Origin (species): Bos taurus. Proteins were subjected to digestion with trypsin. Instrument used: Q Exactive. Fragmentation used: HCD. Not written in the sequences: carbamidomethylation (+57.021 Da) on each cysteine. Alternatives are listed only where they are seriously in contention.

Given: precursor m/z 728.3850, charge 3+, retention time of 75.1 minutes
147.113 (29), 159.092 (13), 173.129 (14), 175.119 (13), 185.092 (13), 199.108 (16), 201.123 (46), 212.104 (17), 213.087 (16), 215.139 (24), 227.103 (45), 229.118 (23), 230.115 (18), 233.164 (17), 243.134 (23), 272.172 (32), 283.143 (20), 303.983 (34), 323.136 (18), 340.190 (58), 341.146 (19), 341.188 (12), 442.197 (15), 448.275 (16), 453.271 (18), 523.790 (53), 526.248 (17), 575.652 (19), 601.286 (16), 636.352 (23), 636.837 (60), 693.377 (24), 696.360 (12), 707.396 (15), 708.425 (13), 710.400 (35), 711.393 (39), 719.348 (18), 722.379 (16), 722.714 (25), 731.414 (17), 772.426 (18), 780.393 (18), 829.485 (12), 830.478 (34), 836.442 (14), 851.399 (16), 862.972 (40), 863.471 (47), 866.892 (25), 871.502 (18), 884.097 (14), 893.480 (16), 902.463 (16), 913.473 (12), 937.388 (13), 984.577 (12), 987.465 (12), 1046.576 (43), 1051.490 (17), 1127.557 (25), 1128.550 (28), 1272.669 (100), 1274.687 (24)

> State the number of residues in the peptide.
It has 19 residues.

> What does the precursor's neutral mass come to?
M = (m/z − 1.00728) × 3 = 2182.133 Da.

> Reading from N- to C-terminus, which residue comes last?
R (arginine).

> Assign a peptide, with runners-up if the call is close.
QTQTPELLPEPLEAHVQPR
Confidence: secure

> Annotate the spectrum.
y1 = 175.119, b2-H2O = 212.104, b2-NH3 = 213.087, b2 = 230.115, y2 = 272.172, internal-PEL = 340.190, b3-NH3 = 341.146, b4-NH3 = 442.197, internal-PELL = 453.271, y9++ = 523.790, y5 = 636.352, y11++ = 636.837, y12++ = 693.377, y6 = 707.396, precursor-H2O+++ = 722.379, precursor-NH3+++ = 722.714, b7-H2O = 780.393, y7 = 836.442, y15++ = 862.972, y15++ M+1 = 863.471, b8-H2O = 893.480, y9 = 1046.576, y11 = 1272.669

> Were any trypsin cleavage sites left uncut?
No site was missed.

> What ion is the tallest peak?
Ion y11 is the peak at m/z 1272.669: the last 11 residues (PEPLEAHVQPR), charge 1+.

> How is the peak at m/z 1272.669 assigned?
The peak at m/z 1272.669 is the ion y11, which here means the last 11 residues (PEPLEAHVQPR), charge 1+.

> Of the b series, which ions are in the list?
b2.